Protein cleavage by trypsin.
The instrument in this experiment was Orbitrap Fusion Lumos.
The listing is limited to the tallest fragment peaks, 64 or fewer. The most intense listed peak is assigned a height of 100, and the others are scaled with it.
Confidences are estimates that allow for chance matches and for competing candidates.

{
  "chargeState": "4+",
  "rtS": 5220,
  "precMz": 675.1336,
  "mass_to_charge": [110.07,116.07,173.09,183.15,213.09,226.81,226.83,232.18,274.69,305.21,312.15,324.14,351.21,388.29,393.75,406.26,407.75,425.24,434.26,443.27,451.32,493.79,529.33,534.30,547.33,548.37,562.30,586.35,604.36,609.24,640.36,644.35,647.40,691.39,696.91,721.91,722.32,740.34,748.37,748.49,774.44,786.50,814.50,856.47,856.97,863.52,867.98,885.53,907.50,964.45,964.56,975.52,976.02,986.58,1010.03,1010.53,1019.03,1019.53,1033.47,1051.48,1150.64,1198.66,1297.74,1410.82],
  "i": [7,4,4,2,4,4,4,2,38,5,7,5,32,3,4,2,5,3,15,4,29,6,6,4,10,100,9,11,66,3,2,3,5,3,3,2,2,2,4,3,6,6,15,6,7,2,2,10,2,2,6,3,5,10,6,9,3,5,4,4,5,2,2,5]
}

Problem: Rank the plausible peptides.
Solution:
#1 (+304.21)-EIGPLATPDVLHWTDSLPK(+304.21) [99%]

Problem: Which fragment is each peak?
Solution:
mz,ion
110.07,immonium H
173.09,int AT
213.09,int PD
274.69,y2^2
305.21,intact tag
312.15,int PDV
324.14,int HW
406.26,a1
425.24,int PDVL
434.26,b1
451.32,y1
529.33,b2-H2O
548.37,y2
562.30,int PDVLH
586.35,b3-H2O
604.36,b3
644.35,y8^2
748.37,int PDVLHW
748.49,y4
774.44,b12^2
786.50,a5
814.50,b5
856.47,y12^2
856.97,y12^2 M+1
863.52,y5
885.53,b6
964.56,y6
975.52,b15^2
976.02,b15^2 M+1
986.58,b7
1010.03,b16-H2O^2
1010.53,b16-H2O^2 M+1
1019.03,b16^2
1019.53,b16^2 M+1
1150.64,y7
1198.66,b9
1297.74,b10
1410.82,b11

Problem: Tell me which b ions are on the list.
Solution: b1, b3, b5, b6, b7, b9, b10, b11, b12, b15 and b16.

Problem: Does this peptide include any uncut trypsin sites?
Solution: Zero.

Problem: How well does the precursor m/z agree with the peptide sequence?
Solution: m/z calculated: 675.1331. Resulting error: +0.7 ppm.